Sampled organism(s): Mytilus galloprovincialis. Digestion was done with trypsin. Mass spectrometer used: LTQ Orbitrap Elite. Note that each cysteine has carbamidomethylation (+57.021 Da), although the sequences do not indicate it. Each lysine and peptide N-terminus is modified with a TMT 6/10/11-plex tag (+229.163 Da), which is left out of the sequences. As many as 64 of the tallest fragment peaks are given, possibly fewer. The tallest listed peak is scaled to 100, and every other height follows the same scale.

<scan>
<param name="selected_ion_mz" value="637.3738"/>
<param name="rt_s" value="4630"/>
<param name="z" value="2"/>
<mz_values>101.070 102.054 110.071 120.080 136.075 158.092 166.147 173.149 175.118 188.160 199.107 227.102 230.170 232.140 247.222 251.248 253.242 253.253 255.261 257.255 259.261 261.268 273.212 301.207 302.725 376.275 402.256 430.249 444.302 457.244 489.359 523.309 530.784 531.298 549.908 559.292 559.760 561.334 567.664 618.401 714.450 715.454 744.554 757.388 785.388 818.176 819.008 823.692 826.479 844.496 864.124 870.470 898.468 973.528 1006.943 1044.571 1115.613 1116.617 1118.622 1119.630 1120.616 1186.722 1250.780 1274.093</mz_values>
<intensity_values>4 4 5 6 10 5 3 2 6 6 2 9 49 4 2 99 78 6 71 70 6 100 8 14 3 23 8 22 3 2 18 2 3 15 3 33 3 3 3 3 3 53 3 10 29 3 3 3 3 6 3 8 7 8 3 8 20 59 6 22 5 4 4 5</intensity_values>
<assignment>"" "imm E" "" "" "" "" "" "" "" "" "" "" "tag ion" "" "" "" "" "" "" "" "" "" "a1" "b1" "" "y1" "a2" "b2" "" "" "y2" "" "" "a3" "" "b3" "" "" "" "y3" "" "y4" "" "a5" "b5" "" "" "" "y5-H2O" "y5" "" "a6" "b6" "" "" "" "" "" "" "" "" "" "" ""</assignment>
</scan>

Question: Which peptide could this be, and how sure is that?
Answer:
  AEEPEIK - confident

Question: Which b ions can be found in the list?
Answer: b1, b2, b3, b5 and b6.

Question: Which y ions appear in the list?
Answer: y1, y2, y3, y4 and y5.

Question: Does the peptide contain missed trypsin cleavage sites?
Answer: Zero missed sites.

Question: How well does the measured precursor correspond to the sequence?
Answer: Expected m/z 637.3738; deviation -0.1 ppm.